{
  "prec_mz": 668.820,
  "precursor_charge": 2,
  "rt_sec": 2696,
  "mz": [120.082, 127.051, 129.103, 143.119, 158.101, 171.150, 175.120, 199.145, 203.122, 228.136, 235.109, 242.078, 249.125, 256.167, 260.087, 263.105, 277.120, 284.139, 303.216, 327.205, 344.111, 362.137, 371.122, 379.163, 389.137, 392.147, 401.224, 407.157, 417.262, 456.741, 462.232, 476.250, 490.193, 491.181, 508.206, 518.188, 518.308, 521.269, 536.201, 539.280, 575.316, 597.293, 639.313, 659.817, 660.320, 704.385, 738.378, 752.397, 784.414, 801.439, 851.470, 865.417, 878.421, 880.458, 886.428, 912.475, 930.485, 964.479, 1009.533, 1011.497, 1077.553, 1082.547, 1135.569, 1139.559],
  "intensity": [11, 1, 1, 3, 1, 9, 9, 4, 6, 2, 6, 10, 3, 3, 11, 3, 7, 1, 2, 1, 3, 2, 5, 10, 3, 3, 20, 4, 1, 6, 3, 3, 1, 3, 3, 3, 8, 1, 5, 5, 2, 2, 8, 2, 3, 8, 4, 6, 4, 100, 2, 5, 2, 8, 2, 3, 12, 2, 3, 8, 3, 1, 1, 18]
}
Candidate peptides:
1. GSDFEPWTNKR | 99%
Modifications: none
Elemental formula: C59H85N17O19
Intensity explained: 67%
Backbone bonds with an ion: 8 of 10
Source protein: VPS35 endosomal protein-sorting factor-like (VPS35L, Q7Z3J2)
Location: 111-121
Taxon: Homo sapiens
Precursor neutral mass: 1335.625 Da
Stretches of unproven order: G1-D3
Peaks accounted for:
  801.439 y6
  401.224 y6++
  930.485 y7
  120.082 immonium F
  260.087 b3
  379.163 a4
  242.078 b3-H2O
  175.120 y1
  704.385 y5
  518.308 y4
  277.120 int FE
  235.109 int DF-CO
  456.741 y7-H2O++
  536.201 b5
  539.280 y8++
  784.414 y6-NH3
  407.157 b4
  1077.553 y8
  249.125 int FE-CO
  508.206 a5
  660.320 precursor-H2O++ 13C
  392.147 int DFE
  912.475 y7-H2O
  518.188 b5-H2O
  263.105 int DF
  659.817 precursor-H2O++
  303.216 y2
  127.051 b2-H2O
  417.262 y3
  284.139 int PW

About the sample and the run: Organism of origin: Homo sapiens. Fragmented using HCD.